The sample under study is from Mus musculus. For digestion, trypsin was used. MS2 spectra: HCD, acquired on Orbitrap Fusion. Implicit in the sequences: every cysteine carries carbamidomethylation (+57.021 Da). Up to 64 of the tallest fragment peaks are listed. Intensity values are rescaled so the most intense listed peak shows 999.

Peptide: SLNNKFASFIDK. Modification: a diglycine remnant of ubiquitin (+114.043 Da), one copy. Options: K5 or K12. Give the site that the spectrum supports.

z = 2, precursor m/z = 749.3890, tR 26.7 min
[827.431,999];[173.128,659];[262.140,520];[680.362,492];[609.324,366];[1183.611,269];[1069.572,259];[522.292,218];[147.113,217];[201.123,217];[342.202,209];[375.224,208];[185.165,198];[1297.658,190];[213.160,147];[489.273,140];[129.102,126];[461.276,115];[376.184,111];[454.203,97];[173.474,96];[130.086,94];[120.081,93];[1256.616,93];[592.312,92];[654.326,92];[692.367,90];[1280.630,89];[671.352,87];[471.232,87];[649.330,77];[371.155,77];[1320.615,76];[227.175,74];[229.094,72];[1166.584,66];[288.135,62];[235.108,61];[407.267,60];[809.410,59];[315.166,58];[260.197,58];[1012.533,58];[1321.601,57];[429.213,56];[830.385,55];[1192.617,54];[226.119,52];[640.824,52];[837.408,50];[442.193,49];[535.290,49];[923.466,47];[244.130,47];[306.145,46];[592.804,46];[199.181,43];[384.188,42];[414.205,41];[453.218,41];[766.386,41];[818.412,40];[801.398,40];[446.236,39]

Judged by y2 at 262.140, y6 at 680.362 and y7 at 827.431, the fit is to K5 and not to K12. Modification site K5, peptide SLNNK(gg)FASFIDK.

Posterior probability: 99%
Peaks accounted for:
- F immonium, 120.081
- y1-18, 129.102
- y1-17, 130.086
- y1, 147.113
- a2, 173.128
- b2, 201.123
- internal-NN, 229.094
- internal-SF, 235.108
- y2-18, 244.130
- y2, 262.140
- internal-FAS-18, 288.135
- internal-FAS, 306.145
- b3, 315.166
- y3, 375.224
- internal-FID, 376.184
- b4, 429.213
- internal-NNK(gg), 471.232
- y4, 522.292
- y8^2+, 535.290
- y9^2+, 592.312
- y5, 609.324
- y10-17^2+, 640.824
- y10^2+, 649.330
- b5-17, 654.326
- b5, 671.352
- y6, 680.362
- b6, 818.412
- y7, 827.431
- y8, 1069.572
- y9-17, 1166.584
- y9, 1183.611
- y10-17, 1280.630
- y10, 1297.658